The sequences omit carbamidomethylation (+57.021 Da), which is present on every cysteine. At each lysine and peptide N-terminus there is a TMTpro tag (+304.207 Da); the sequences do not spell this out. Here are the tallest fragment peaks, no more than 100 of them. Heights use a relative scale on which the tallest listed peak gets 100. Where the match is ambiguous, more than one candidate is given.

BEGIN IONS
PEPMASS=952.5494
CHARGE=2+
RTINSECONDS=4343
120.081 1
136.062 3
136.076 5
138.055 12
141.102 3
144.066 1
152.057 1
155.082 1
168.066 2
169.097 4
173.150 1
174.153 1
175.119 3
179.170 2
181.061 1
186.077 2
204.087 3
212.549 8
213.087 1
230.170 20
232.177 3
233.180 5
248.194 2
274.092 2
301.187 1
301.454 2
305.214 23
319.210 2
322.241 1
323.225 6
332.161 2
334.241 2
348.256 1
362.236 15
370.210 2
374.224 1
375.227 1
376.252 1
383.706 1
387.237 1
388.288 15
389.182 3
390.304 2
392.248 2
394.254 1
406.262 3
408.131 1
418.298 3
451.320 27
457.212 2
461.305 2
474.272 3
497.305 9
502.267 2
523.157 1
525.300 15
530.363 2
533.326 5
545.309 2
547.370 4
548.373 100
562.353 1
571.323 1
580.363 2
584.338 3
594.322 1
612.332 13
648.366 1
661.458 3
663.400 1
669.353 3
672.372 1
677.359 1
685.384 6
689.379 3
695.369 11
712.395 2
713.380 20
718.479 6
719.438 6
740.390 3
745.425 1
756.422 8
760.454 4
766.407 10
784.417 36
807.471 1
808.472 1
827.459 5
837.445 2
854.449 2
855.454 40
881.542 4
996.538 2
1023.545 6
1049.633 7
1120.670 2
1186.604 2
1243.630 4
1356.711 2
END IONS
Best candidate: GYSTAAPAYGLPK [fairly confident]
Monoisotopic mass: 1903.0700 Da; Cleavages seen: 11 of 12; Protein: Spermatid perinuclear RNA-binding protein (Strbp, Q91WM1); Termini: one end was not made by the enzyme
Explained peaks: 136.076 Imm-Y; 141.102 AP-CO internal; 169.097 AP internal; 305.214 cleaved tag; 332.161 PAY internal; 334.241 a_1; 362.236 b_1; 389.182 PAYG internal; 451.320 y_1; 497.305 a_2; 502.267 PAYGL internal; 525.300 b_2; 530.363 y_2-H2O; 548.373 y_2; 584.338 a_3; 594.322 b_3-H2O; 612.332 b_3; 661.458 y_3; 685.384 a_4; 695.369 b_4-H2O; 713.380 b_4; 718.479 y_4; 756.422 a_5; 766.407 b_5-H2O; 784.417 b_5; 827.459 a_6; 837.445 b_6-H2O; 855.454 b_6; 881.542 y_5; 1023.545 b_8; 1049.633 y_7; 1120.670 y_8; 1186.604 b_9; 1243.630 b_10; 1356.711 b_11

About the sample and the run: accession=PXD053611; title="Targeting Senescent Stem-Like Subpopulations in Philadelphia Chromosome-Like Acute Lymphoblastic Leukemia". Organism: Mus musculus. The sample: run type: fraction series; material: leukemia cells from xenograft; health: CRLF2-rearranged Ph-like B-cell acute lymphoblastic leukemia; treatment: ruxolitinib in vivo; extract: TiO2 phosphopeptide enrichment; mixed channels: ruxolitinib 0, 3, 7, 28, 56 days in two xenograft models; fraction: 18. The digest was prepared with trypsin. Instrument: Q Exactive HF (fragmentation by HCD).